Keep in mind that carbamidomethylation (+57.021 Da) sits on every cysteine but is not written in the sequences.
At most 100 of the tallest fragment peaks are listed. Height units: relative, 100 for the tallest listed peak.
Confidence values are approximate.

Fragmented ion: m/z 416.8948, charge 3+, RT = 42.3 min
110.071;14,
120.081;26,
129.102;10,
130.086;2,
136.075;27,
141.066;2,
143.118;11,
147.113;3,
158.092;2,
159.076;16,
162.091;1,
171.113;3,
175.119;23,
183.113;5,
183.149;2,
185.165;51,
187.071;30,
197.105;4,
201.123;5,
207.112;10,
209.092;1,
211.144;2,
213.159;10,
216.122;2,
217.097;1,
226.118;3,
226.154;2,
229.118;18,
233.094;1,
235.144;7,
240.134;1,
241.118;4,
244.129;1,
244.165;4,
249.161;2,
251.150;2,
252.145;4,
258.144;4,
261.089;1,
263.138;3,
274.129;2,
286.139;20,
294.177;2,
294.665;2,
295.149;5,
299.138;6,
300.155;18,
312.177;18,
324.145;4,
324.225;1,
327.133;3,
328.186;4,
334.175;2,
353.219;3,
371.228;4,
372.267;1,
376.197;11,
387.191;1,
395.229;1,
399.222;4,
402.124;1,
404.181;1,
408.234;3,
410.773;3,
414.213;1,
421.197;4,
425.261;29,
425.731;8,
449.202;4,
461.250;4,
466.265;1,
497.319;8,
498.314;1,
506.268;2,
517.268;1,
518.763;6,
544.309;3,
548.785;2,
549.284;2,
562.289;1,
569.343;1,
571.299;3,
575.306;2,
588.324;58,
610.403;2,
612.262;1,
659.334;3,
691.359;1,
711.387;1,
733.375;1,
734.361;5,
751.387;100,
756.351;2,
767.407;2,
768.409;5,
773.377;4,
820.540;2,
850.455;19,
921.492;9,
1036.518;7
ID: VLDAVYYLHR
Chance of being right: 99%
Modified residues: none; Monoisotopic mass: 1247.6663 Da; Mass error: -2.9 ppm; Cleavages seen: 9 of 9; Protein: Calcium/calmodulin-dependent protein kinase type 1D (CAMK1D, Q8IU85); Residues: 128-137; Measured neutral mass: 1247.663 Da; Residues whose order the peaks leave open: none
Ion assignments: y5 751.387 | y4 588.324 | a2 185.165 | internal DA 187.071 | y3 425.261 | immonium Y 136.075 | y1 175.119 | internal DAV 286.139 | y6 850.455 | internal LDA 300.155 | y2 312.177 | internal LD 229.118 | internal DA-CO 159.076 | immonium H 110.071 | y5++ 376.197 | internal AV-CO 143.118 | b2 213.159 | y7 921.492 | y6++ 425.731 | internal VY-CO 235.144 | y8 1036.518 | internal YY-CO 299.138 | y8++ 518.763 | y2-NH3 295.149 | internal LD-CO 201.123 | y5-NH3 734.361 | a4 371.228 | b4 399.222 | b3 328.186 | y7++ 461.250 | internal DAVY 449.202 | internal AV 171.113 | internal VY 263.138 | internal YY 327.133 | y4-NH3 571.299 | y3-NH3 408.234 | internal LH 251.150 | y4++ 294.665 | y9++ 575.306 | internal AVY 334.175 | y1-NH3 158.092 | internal YLH 414.213

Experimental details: Sample source (organism): Homo sapiens. The experiment used HCD for fragmentation.